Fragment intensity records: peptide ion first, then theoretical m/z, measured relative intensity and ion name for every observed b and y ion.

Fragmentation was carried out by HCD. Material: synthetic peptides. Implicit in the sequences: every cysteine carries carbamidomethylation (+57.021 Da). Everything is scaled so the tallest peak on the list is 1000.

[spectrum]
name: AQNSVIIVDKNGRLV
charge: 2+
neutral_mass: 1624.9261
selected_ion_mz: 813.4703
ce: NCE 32
118.09:424 [y1]
200.10:627 [b2]
314.15:148 [b3]
401.18:245 [b4]
500.25:193 [b5]
558.34:135 [y5]
563.85:148 [y10++]
713.92:198 [y13++]
801.46:417 [y7]
1013.61:967 [y9]
1126.69:1000 [y10]
1225.76:270 [y11]
1312.79:143 [y12]
1426.84:296 [y13]

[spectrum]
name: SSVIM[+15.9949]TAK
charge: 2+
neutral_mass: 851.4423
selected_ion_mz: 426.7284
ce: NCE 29
147.11:103 [y1]
175.07:370 [b2]
218.15:52 [y2]
274.14:55 [b3]
290.16:40 [y5++]
319.20:188 [y3]
339.70:82 [y6++]
383.21:7 [y7++]
387.22:11 [b4]
466.23:440 [y4]
579.32:1000 [y5]
678.39:558 [y6]
765.42:106 [y7]

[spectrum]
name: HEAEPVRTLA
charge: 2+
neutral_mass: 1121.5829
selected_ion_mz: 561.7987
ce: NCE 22
267.11:835 [b2]
338.15:142 [b3]
460.73:77 [b8++]
467.19:365 [b4]
517.27:322 [b9++]
656.41:373 [y6]
785.45:118 [y7]
856.49:1000 [y8]
985.53:401 [y9]

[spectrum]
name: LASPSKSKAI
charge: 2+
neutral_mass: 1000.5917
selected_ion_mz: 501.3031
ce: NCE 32
132.10:154 [y1]
185.13:923 [b2]
203.14:179 [y2]
272.16:258 [b3]
317.20:29 [y6++]
331.23:49 [y3]
365.73:914 [y7++]
400.24:392 [b8++]
409.24:1000 [y8++]
418.27:121 [y4]
435.76:167 [b9++]
444.76:236 [y9++]
546.36:96 [y5]
584.34:11 [b6]
633.39:246 [y6]
671.37:35 [b7]
730.45:807 [y7]
799.47:152 [b8]
817.48:586 [y8]
870.50:92 [b9]
888.51:274 [y9]

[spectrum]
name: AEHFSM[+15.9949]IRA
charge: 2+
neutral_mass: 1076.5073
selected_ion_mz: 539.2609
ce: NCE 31
201.09:80 [b2]
246.16:24 [y2]
338.15:457 [b3]
359.24:31 [y3]
439.22:1000 [y7++]
494.74:114 [b8++]
503.74:189 [y8++]
506.28:31 [y4]
593.31:420 [y5]
719.28:25 [b6]
740.38:603 [y6]
877.43:132 [y7]

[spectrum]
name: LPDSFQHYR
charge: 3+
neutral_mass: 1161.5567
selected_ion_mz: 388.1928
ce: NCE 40
175.12:1000 [y1]
211.14:92 [b2]
238.12:105 [y3++]
338.18:439 [y2]
375.69:78 [y5++]
419.20:95 [y6++]
475.24:670 [y3]
603.30:463 [y4]
750.37:162 [y5]
837.40:308 [y6]
952.43:337 [y7]

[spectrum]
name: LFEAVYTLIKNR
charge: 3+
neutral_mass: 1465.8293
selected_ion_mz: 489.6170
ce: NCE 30
175.12:89 [y1]
261.16:377 [b2]
289.16:112 [y2]
322.22:39 [y5++]
372.74:181 [y6++]
390.20:62 [b3]
417.26:265 [y3]
454.27:450 [y7++]
461.24:41 [b4]
503.81:341 [y8++]
530.34:378 [y4]
539.32:530 [y9++]
603.85:1000 [y10++]
643.42:313 [y5]
677.38:479 [y11++]
744.47:523 [y6]
907.54:655 [y7]
1006.60:131 [y8]
1077.64:70 [y9]

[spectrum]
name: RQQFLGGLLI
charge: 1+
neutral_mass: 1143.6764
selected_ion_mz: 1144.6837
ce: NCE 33
285.17:436 [b2]
413.23:325 [b3]
560.29:293 [b4]
673.38:367 [b5]
730.40:406 [b6]
787.42:230 [b7]
900.51:533 [b8]
1013.59:1000 [b9]